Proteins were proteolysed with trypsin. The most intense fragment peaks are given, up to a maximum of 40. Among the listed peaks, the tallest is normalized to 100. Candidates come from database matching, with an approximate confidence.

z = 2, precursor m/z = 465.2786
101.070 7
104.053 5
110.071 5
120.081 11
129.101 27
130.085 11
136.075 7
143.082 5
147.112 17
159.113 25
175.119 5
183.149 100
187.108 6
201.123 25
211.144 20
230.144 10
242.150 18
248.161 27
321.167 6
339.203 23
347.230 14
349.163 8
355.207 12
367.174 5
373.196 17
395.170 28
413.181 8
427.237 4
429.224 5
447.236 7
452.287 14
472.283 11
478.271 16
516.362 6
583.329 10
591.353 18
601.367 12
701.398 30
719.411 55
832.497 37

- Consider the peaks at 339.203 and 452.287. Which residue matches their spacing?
  The two peaks differ by 113.084; this matches leucine or isoleucine (L/I), residue mass 113.084.

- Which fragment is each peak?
  147.112 (y1 +K) | 248.161 (y2 +T) | 347.230 (y3 +V) | 478.271 (y4 +M) | 591.353 (y5 +L) | 719.411 (y6 +Q) | 832.497 (y7 +I) | 211.144 (b2 +PI) | 339.203 (b3 +Q) | 452.287 (b4 +L) | 583.329 (b5 +M) | 129.101 (y1-H2O) | 130.085 (y1-NH3) | 701.398 (y6-H2O) | 183.149 (a2) | 201.123 (internal VT) | 242.150 (internal IQ) | 101.070 (Q immonium) | 104.053 (M immonium)

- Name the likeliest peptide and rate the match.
  PIQLMVTK
How sure: firm, 99%

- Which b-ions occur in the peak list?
  b2, b3, b4 and b5.